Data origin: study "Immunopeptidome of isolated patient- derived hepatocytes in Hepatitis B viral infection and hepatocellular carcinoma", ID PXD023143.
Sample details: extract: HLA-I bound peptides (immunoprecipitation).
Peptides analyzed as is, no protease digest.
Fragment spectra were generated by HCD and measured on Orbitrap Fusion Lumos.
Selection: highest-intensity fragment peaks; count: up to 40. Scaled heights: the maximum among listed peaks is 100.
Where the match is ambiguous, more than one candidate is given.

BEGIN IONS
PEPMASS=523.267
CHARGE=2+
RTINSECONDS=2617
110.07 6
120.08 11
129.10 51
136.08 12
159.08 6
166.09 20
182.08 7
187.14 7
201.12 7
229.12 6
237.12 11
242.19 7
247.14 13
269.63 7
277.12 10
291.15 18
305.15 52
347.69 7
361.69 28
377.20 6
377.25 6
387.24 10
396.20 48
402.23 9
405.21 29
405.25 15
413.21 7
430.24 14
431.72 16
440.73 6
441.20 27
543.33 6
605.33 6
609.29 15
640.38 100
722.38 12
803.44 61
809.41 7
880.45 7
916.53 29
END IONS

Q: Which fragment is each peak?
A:
110.07 immonium H
120.08 immonium F
159.08 int SA
166.09 y1
201.12 int LS
237.12 y2
269.63 b4++
305.15 b5++
361.69 b6++
377.20 b3-CH4SO
396.20 b7-H2O++
405.21 b7++
413.21 a3
431.72 b8-H2O++
440.73 b8++
441.20 b3
605.33 y6
609.29 b5
722.38 b6
809.41 b7
880.45 b8

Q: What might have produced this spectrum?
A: RM[Oxidation]HPALSAF (0.99)

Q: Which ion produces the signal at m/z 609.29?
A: At m/z 609.29 the ion is b5, which denotes the first 5 residues (RMHPA), charge 1+.

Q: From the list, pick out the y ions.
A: y1, y2 and y6.

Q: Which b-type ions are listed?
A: b3, b4, b5, b6, b7 and b8.

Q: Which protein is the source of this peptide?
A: Regulator of nonsense transcripts 1 (UPF1, Q92900), residues 714 to 722.